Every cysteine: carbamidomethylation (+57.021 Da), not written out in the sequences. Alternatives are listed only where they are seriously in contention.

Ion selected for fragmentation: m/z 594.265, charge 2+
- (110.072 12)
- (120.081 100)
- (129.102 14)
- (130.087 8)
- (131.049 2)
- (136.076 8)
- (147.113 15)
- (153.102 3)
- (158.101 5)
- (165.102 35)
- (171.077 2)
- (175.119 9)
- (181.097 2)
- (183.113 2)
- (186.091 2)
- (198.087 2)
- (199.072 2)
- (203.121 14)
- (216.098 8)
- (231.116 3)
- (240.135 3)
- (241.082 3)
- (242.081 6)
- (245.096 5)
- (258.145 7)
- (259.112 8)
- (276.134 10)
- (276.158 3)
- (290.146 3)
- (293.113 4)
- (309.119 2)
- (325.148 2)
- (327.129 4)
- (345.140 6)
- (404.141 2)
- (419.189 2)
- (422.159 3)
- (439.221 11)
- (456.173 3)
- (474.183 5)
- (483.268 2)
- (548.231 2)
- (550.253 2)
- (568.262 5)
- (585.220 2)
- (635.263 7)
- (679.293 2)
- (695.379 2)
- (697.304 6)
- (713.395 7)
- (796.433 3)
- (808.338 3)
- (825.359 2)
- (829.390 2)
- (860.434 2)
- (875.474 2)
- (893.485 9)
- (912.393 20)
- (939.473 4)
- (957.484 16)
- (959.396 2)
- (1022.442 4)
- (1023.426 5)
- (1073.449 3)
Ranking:
1) FQSQEEYEK (almost certain)
PTMs: none; Bonds covered: 7 of 8; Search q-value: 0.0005; Measured neutral mass: 1186.515 Da
Interpreted peaks:
- (110.072 12) = none
- (120.081 100) = F immonium
- (129.102 14) = y1-H2O
- (130.087 8) = y1-NH3
- (131.049 2) = none
- (136.076 8) = Y immonium
- (147.113 15) = y1
- (153.102 3) = none
- (158.101 5) = none
- (165.102 35) = none
- (171.077 2) = none
- (175.119 9) = none
- (181.097 2) = none
- (183.113 2) = none
- (186.091 2) = none
- (198.087 2) = int. QS-H2O
- (199.072 2) = none
- (203.121 14) = none
- (216.098 8) = int. QS
- (231.116 3) = none
- (240.135 3) = none
- (241.082 3) = none
- (242.081 6) = none
- (245.096 5) = none
- (258.145 7) = y2-H2O
- (259.112 8) = none
- (276.134 10) = b2
- (276.158 3) = y2
- (290.146 3) = none
- (293.113 4) = int. EY
- (309.119 2) = none
- (325.148 2) = none
- (327.129 4) = int. SQE-H2O
- (345.140 6) = int. SQE
- (404.141 2) = none
- (419.189 2) = none
- (422.159 3) = int. EEY
- (439.221 11) = y3
- (456.173 3) = none
- (474.183 5) = int. SQEE
- (483.268 2) = none
- (548.231 2) = none
- (550.253 2) = y4-H2O
- (568.262 5) = y4
- (585.220 2) = none
- (635.263 7) = none
- (679.293 2) = y5-H2O
- (695.379 2) = none
- (697.304 6) = y5
- (713.395 7) = none
- (796.433 3) = none
- (808.338 3) = y6-NH3
- (825.359 2) = y6
- (829.390 2) = none
- (860.434 2) = none
- (875.474 2) = none
- (893.485 9) = none
- (912.393 20) = y7
- (939.473 4) = none
- (957.484 16) = none
- (959.396 2) = none
- (1022.442 4) = y8-H2O
- (1023.426 5) = y8-NH3
- (1073.449 3) = none

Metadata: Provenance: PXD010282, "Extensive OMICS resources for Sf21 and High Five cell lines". The study's record names Spodoptera frugiperda and Trichoplusia ni. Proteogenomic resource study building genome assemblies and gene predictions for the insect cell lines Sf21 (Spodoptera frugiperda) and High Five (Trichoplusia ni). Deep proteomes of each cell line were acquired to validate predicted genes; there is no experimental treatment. Recorded for this sample: strain: Sf21; material: cells; extract: tryptic peptides, high pH reversed-phase prefractionated; method: MaxQuant Andromeda peak list, HCD FTMS. The peptides come from proteins digested with trypsin. The peak lists were processed by MaxQuant, which moves fragments of known charge to their 1+ m/z.